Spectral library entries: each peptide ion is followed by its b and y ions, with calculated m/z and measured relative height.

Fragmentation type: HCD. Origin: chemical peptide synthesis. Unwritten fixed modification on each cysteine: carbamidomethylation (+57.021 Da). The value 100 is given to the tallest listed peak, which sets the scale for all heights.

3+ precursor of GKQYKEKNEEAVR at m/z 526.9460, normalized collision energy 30
175.1190 / 22 y1 | 186.1237 / 80 b2 | 314.1823 / 18 b3 | 345.2245 / 32 y3 | 423.2274 / 18 y7++ |
431.7427 / 23 b7++ | 474.2671 / 35 y4 | 477.2456 / 8 b4 | 487.7487 / 17 y8++ | 488.7642 / 14 b8++ |
551.7962 / 51 y9++ | 553.2855 / 18 b9++ | 603.3097 / 38 y5 | 633.3279 / 100 y10++ | 697.3572 / 91 y11++ |
717.3526 / 65 y6 | 845.4476 / 18 y7 | 974.4902 / 25 y8

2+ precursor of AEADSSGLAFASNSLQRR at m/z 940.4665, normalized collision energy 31
175.1190 / 10 y1 | 201.0870 / 5 b2 | 272.1241 / 1 b3 | 387.1510 / 2 b4 | 474.1831 / 1 b5 |
539.7913 / 2 y9++ | 575.3098 / 4 y10++ | 618.2366 / 2 b7 | 631.8518 / 2 y11++ | 660.3625 / 5 y12++ |
703.8786 / 4 y13++ | 731.3206 / 2 b8 | 747.3946 / 100 y14++ | 802.3577 / 3 b9 | 804.9081 / 5 y15++ |
840.4266 / 29 y16++ | 904.9479 / 1 y17++ | 1149.6123 / 1 y10 | 1705.8140 / 2 b17

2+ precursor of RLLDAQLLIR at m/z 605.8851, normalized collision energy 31
175.1190 / 45 y1 | 288.2030 / 3 y2 | 349.2032 / 5 b6++ | 383.2765 / 5 b3 | 401.2871 / 5 y3 |
405.7452 / 9 b7++ | 462.2873 / 5 b8++ | 498.3035 / 91 b4 | 569.3406 / 2 b5 | 642.4297 / 2 y5 |
697.3992 / 18 b6 | 713.4669 / 100 y6 | 810.4832 / 25 b7 | 828.4938 / 14 y7 | 923.5673 / 32 b8 |
941.5778 / 15 y8 | 1036.6514 / 26 b9 | 1054.6619 / 28 y9

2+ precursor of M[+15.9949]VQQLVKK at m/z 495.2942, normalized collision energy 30
147.1128 / 100 y1 | 247.1111 / 28 b2 | 275.2078 / 49 y2 | 374.2762 / 15 y3 | 375.1697 / 19 b3 |
487.3603 / 9 y4 | 503.2282 / 10 b4 | 615.4188 / 15 y5 | 616.3123 / 13 b5 | 715.3807 / 4 b6 |
743.4774 / 43 y6 | 842.5458 / 3 y7

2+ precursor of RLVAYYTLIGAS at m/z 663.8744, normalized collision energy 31
106.0499 / 7 y1 | 177.0870 / 12 y2 | 234.1084 / 7 y3 | 347.1925 / 9 y4 | 369.2609 / 3 b3 |
383.7159 / 3 b6++ | 434.2398 / 24 b7++ | 440.2980 / 4 b4 | 460.2766 / 2 y5 | 490.7818 / 13 b8++ |
547.3239 / 6 b9++ | 575.8346 / 4 b10++ | 603.3613 / 15 b5 | 766.4246 / 17 b6 | 867.4723 / 53 b7 |
980.5564 / 100 b8 | 1093.6405 / 29 b9 | 1150.6619 / 22 b10

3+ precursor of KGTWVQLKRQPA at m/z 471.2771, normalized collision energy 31
186.1237 / 3 b2 | 187.1077 / 28 y2 | 287.1714 / 3 b3 | 300.1848 / 3 y5++ | 315.1663 / 4 y3 |
356.7269 / 7 y6++ | 420.7561 / 6 y7++ | 470.2903 / 15 y8++ | 471.2674 / 87 y4 | 473.2507 / 10 b4 |
563.3300 / 21 y9++ | 572.3191 / 12 b5 | 599.3624 / 37 y5 | 613.3618 / 6 b10++ | 613.8538 / 21 y10++ |
642.3646 / 100 y11++ | 700.3777 / 5 b6 | 712.4464 / 37 y6 | 840.5050 / 37 y7 | 939.5734 / 11 y8

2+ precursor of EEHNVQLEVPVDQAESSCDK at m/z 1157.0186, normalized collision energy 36
147.1128 / 3 y1 | 262.1397 / 20 y2 | 396.1514 / 74 b3 | 422.1704 / 30 y3 | 509.2024 / 33 y4 |
510.1943 / 91 b4 | 596.2344 / 48 y5 | 609.2627 / 63 b5 | 725.2770 / 30 y6 | 737.3213 / 43 b6 |
796.3141 / 35 y7 | 850.4053 / 21 b7 | 924.3727 / 21 y8 | 979.4479 / 27 b8 | 1039.3997 / 32 y9 |
1078.5164 / 18 b9 | 1235.5209 / 100 y11 | 1334.5892 / 14 y12 | 1463.6318 / 7 y13

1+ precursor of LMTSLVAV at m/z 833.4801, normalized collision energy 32
189.1234 / 9 y2 | 288.1918 / 9 y3 | 433.2115 / 57 b4 | 546.2956 / 100 b5 | 645.3640 / 58 b6 |
716.4011 / 15 b7

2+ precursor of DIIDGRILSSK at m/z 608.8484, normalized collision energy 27
147.1128 / 22 y1 | 229.1183 / 71 b2 | 234.1448 / 26 y2 | 321.1768 / 35 y3 | 342.2024 / 10 b3 |
380.7374 / 27 y7++ | 434.2609 / 8 y4 | 438.2509 / 10 y8++ | 457.2293 / 8 b4 | 494.7929 / 100 y9++ |
547.3450 / 4 y5 | 551.3350 / 62 y10++ | 670.3519 / 6 b6 | 703.4461 / 2 y6 | 760.4676 / 37 y7 |
783.4359 / 8 b7 | 875.4945 / 64 y8 | 896.5200 / 27 b8 | 983.5520 / 20 b9 | 988.5786 / 59 y9 |
1070.5841 / 17 b10

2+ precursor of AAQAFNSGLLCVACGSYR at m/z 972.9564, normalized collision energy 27
143.0815 / 9 b2 | 175.1190 / 9 y1 | 271.1401 / 59 b3 | 338.1823 / 10 y2 | 342.1772 / 53 b4 |
425.2143 / 7 y3 | 482.2358 / 30 y4 | 489.2456 / 25 b5 | 543.2469 / 1 y9++ | 603.2885 / 9 b6 |
642.2664 / 45 y5 | 671.8157 / 1 y12++ | 690.3206 / 13 b7 | 713.3035 / 73 y6 | 728.8372 / 2 y13++ |
747.3420 / 7 b8 | 802.3714 / 5 y14++ | 812.3719 / 35 y7 | 837.8900 / 3 y15++ | 860.4261 / 14 b9 |
901.9193 / 8 y16++ | 937.4378 / 2 y17++ | 972.4026 / 100 y8 | 1085.4867 / 77 y9 | 1133.5408 / 4 b11 |
1198.5707 / 23 y10 | 1232.6093 / 4 b12 | 1255.5922 / 64 y11 | 1303.6464 / 3 b13 | 1342.6243 / 55 y12 |
1456.6671 / 73 y13 | 1463.6770 / 1 b14 | 1603.7356 / 36 y14 | 1674.7727 / 21 y15

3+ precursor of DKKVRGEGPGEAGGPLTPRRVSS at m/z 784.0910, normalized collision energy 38
244.1292 / 15 b2 | 351.2063 / 15 y6++ | 372.2242 / 8 b3 | 448.2514 / 15 y4 | 471.2926 / 15 b4 |
506.7986 / 15 y9++ | 535.3093 / 8 y10++ | 563.8200 / 15 y11++ | 577.3016 / 23 b11++ | 599.3386 / 77 y12++ |
612.8202 / 15 b12++ | 627.3937 / 8 b5 | 669.8417 / 15 b14++ | 701.4053 / 15 y6 | 740.8970 / 15 y15++ |
769.4077 / 100 y16++ | 813.4577 / 23 b7 | 825.4339 / 8 b17++ | 862.4398 / 38 y18++ | 870.4792 / 8 b8 |
1153.5961 / 23 b11

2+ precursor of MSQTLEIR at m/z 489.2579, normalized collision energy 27
175.1190 / 37 y1 | 219.0798 / 36 b2 | 288.2030 / 33 y2 | 380.2216 / 16 y6++ | 417.2456 / 33 y3 |
423.7376 / 7 y7++ | 448.1860 / 6 b4 | 530.3297 / 35 y4 | 631.3774 / 100 y5 | 759.4359 / 74 y6 |
846.4680 / 98 y7

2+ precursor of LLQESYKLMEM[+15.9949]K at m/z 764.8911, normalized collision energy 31
147.1128 / 39 y1 | 227.1754 / 93 b2 | 294.1482 / 86 y2 | 355.2340 / 56 b3 | 423.1908 / 28 y3 |
484.2766 / 28 b4 | 554.2313 / 39 y4 | 571.3086 / 13 b5 | 587.7778 / 15 y9++ | 651.8071 / 100 y10++ |
667.3154 / 68 y5 | 708.3491 / 96 y11++ | 734.3719 / 7 b6 | 795.4103 / 52 y6 | 862.4669 / 15 b7 |
958.4736 / 42 y7 | 975.5510 / 31 b8 | 1045.5056 / 97 y8 | 1106.5914 / 25 b9 | 1174.5482 / 90 y9 |
1235.6340 / 27 b10 | 1302.6068 / 52 y10 | 1415.6909 / 6 y11

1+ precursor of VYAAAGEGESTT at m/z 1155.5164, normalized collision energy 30
221.1132 / 10 y2 | 263.1390 / 48 b2 | 308.1452 / 8 y3 | 334.1761 / 100 b3 | 405.2133 / 62 b4 |
476.2504 / 34 b5 | 494.2093 / 10 y5 | 533.2719 / 17 b6 | 623.2519 / 10 y6 | 662.3144 / 27 b7 |
680.2733 / 26 y7 | 719.3359 / 19 b8 | 751.3104 / 22 y8 | 822.3476 / 9 y9 | 848.3785 / 24 b9 |
893.3847 / 5 y10 | 935.4105 / 6 b10